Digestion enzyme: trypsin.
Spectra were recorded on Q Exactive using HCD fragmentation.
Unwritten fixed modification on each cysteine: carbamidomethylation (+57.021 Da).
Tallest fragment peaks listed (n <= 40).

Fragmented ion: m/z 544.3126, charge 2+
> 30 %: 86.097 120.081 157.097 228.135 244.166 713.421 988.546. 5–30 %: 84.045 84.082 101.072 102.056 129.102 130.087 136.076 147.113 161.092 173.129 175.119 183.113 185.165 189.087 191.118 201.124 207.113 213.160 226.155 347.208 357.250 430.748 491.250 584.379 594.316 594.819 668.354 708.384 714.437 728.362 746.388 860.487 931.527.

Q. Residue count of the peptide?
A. Residue count: 10.

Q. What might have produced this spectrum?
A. VGAFENLLPK
Confidence in the match: near certain

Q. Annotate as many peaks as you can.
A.
- 86.10: immonium L/I
- 244.17: y2
- 120.08: immonium F
- 157.10: b2
- 988.55: y9
- 228.14: b3
- 713.42: y6
- 129.10: a2
- 860.49: y7
- 147.11: y1
- 931.53: y8
- 357.25: y3
- 84.08: immonium K-NH3
- 226.16: y2-H2O
- 584.38: y5
- 430.75: y7++
- 84.05: immonium E-H2O
- 130.09: y1-NH3
- 102.06: immonium E

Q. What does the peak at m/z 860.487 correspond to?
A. That peak, m/z 860.487, is y7: the last 7 residues (FENLLPK), charge 1+.